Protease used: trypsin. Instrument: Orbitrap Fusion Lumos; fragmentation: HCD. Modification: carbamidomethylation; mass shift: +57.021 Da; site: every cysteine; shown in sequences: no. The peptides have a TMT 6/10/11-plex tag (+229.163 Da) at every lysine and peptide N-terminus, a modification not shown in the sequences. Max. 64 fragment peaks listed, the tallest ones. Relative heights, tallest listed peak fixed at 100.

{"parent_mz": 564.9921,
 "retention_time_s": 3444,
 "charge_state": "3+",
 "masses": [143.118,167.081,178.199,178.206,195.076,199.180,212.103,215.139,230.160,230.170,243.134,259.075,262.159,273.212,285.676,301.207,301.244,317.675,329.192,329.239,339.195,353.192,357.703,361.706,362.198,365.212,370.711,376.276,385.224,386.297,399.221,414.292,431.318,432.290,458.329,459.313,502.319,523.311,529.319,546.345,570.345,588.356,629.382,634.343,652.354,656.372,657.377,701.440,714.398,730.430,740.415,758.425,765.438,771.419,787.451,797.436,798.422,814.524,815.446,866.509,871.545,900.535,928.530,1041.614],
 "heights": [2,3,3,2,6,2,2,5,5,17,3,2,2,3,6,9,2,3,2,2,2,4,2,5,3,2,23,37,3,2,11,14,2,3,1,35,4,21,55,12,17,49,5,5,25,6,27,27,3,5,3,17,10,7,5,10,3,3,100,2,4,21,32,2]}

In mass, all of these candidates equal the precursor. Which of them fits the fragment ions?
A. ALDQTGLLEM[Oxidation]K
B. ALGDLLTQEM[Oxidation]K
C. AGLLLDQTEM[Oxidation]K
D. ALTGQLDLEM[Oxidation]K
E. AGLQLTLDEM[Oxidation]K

Option A. Matched b and y ions per candidate: 13 for A, 7 for B, 6 for C, 9 for D and 6 for E.

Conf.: 99%
Annotated peaks: internal LE-28 = 215.139, y2-64(2+) = 230.160, tag ion = 230.170, internal LE = 243.134, y2(2+) = 262.159, a1 = 273.212, b1 = 301.207, y3-18(2+) = 317.675, y1 = 376.276, a2 = 386.297, b2 = 414.292, y2-64 = 459.313, y2 = 523.311, b3 = 529.319, y3-64 = 588.356, a4 = 629.382, y3-18 = 634.343, y3 = 652.354, b4 = 657.377, y4-64 = 701.440, a5 = 730.430, b5-18 = 740.415, b5 = 758.425, y4 = 765.438, a6 = 787.451, b6-18 = 797.436, b6-17 = 798.422, y5-64 = 814.524, b6 = 815.446, y6-64 = 871.545, a7 = 900.535, b7 = 928.530, b8 = 1041.614